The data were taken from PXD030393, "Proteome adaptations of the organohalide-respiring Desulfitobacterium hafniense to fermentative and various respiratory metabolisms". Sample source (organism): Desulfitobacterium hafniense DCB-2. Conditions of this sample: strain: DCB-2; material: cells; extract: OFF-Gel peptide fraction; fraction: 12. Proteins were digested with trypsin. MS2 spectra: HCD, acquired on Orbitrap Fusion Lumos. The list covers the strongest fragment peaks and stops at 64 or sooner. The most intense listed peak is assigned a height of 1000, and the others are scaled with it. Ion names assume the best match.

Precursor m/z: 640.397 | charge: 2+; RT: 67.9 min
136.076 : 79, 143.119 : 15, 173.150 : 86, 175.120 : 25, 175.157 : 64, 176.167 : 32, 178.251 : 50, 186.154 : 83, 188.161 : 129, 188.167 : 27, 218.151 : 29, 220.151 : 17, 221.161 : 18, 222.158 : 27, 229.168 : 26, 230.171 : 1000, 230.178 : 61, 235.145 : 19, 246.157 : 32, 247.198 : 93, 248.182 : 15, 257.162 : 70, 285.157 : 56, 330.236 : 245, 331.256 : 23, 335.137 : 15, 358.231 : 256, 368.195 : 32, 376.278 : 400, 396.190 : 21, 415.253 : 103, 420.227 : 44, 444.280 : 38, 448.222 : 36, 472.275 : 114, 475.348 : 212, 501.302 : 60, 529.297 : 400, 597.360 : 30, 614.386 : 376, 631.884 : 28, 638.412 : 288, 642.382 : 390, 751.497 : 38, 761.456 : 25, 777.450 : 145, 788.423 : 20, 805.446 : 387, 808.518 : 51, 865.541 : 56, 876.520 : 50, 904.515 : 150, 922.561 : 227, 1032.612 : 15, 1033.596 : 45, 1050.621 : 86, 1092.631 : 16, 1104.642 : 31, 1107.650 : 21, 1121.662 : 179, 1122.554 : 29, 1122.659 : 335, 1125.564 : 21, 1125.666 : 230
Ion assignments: 376.278 [y1 +K[+229.1629]] | 475.348 [y2 +V] | 638.412 [y3 +Y] | 751.497 [y4 +I] | 808.518 [y5 +G] | 865.541 [y6 +G] | 922.561 [y7 +G] | 358.231 [b1 +[+229.1629]-Q] | 415.253 [b2 +G] | 472.275 [b3 +G] | 529.297 [b4 +G] | 642.382 [b5 +I] | 805.446 [b6 +Y] | 904.515 [b7 +V] | 788.423 [b6-NH3] | 330.236 [a1] | 444.280 [a3] | 501.302 [a4] | 614.386 [a5] | 777.450 [a6] | 876.520 [a7] | 631.884 [precursor-NH3++] | 285.157 [int GGGI] | 136.076 [immonium Y] | 230.171 [whole tag]
What it could be:
1. [+229.1629]-QGGGIYVK[+229.1629] 0.99
Theoretical neutral mass: 1278.7702 Da | Backbone bonds with an ion: 7 of 7 | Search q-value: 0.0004 | Protein match: GntR domain protein (Dhaf_4519, B8FWM2) | Taxon: Desulfitobacterium hafniense | Measured neutral mass: 1278.779 Da | Order not fixed by the main ion series: none